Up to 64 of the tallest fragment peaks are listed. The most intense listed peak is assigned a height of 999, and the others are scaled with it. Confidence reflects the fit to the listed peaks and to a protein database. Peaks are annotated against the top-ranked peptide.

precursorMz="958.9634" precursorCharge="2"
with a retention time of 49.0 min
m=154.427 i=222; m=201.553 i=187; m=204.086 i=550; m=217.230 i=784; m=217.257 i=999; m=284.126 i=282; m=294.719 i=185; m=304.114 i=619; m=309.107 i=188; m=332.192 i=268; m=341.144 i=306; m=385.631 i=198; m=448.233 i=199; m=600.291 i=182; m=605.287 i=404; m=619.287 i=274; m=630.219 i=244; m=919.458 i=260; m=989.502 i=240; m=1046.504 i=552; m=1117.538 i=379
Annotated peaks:
332.192 → y4
605.287 → y7 +GSE
989.502 → y11
1046.504 → y12 +G
1117.538 → y13 +A
341.144 → b4
284.126 → internal PAD
Candidates, best first:
- GPADSLSTAAGAAELGSEGAGK - 0.90
Monoisotopic mass: 1915.9123 Da | Precursor mass error: -0.0 ppm | Share of listed intensity explained: 32% | Protein match: Interferon regulatory factor 2 binding protein 2 (IRF2BP2, G3MXD0)

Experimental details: organism=Bos taurus. Conditions of this sample: material: anterior pituitary; treatment: high plane of nutrition; time: 21 weeks of age. Cleaved with trypsin. Tandem mass spectra were obtained on Q Exactive HF by means of HCD fragmentation.